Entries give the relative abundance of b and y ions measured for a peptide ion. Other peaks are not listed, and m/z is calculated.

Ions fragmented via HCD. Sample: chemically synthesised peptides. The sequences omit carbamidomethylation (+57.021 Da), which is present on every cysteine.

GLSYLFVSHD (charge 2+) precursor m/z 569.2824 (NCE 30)
BEGIN PEAKS
(540.7717,999) "y(9) 2+"
(604.2725,649) "y(5)"
(717.3566,490) "y(6)"
(358.1357,450) "y(3)"
(967.4520,390) "y(8)"
(171.1128,330) "b(2)"
(271.1037,320) "y(2)"
(457.2041,260) "y(4)"
(258.1448,190) "b(3)"
(880.4199,180) "y(7)"
(421.2082,50) "b(4)"
(1080.5360,50) "y(9)"
(359.1819,20) "y(6) 2+"
(534.2922,20) "b(5)"
END PEAKS

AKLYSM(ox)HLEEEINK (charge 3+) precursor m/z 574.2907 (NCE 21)
BEGIN PEAKS
(761.3676,999) "y(6)"
(200.1394,320) "b(2)"
(704.8243,280) "y(11) 2+"
(480.7522,110) "b(8) 2+"
(623.2926,100) "y(10) 2+"
(313.2234,70) "b(3)"
(424.2102,70) "b(7) 2+"
(545.2735,60) "b(9) 2+"
(674.3161,60) "b(11) 2+"
(787.8796,60) "b(13) 2+"
(147.1128,50) "y(1)"
(632.3250,40) "y(5)"
(730.8582,40) "b(12) 2+"
(261.1557,30) "y(2)"
(437.7295,30) "y(7) 2+"
(874.4517,30) "y(7)"
(374.2398,20) "y(3)"
(476.2867,20) "b(4)"
(503.2824,20) "y(4)"
(506.2589,20) "y(8) 2+"
(579.7766,20) "y(9) 2+"
(609.7948,20) "b(10) 2+"
(847.4131,20) "b(7)"
END PEAKS

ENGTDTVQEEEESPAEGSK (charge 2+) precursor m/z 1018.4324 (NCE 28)
BEGIN PEAKS
(1319.5597,999) "y(12)"
(588.2988,799) "y(6)"
(1191.5012,719) "y(11)"
(675.3308,679) "y(7)"
(1062.4586,579) "y(10)"
(933.4160,470) "y(9)"
(291.1663,360) "y(3)"
(804.3734,290) "y(8)"
(717.3050,280) "b(7)"
(1418.6282,250) "y(13)"
(420.2089,180) "y(4)"
(845.3635,100) "b(8)"
(896.8896,80) "y(17) 2+"
(1519.6758,80) "y(14)"
(974.4061,70) "b(9)"
END PEAKS

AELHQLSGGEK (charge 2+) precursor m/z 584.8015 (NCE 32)
BEGIN PEAKS
(428.2196,999) "y(8) 2+"
(484.7616,529) "y(9) 2+"
(201.0870,440) "b(2)"
(718.3730,410) "y(7)"
(590.3144,350) "y(6)"
(855.4319,300) "y(8)"
(477.2303,290) "y(5)"
(147.1128,230) "y(1)"
(451.2299,210) "b(4)"
(579.2885,180) "b(5)"
(390.1983,130) "y(4)"
(968.5160,100) "y(9)"
(549.2829,90) "y(10) 2+"
(692.3726,80) "b(6)"
(333.1768,50) "y(3)"
(1022.4902,50) "b(10)"
(276.1554,40) "y(2)"
(314.1711,40) "b(3)"
(893.4476,40) "b(9)"
(779.4046,30) "b(7)"
(836.4261,10) "b(8)"
END PEAKS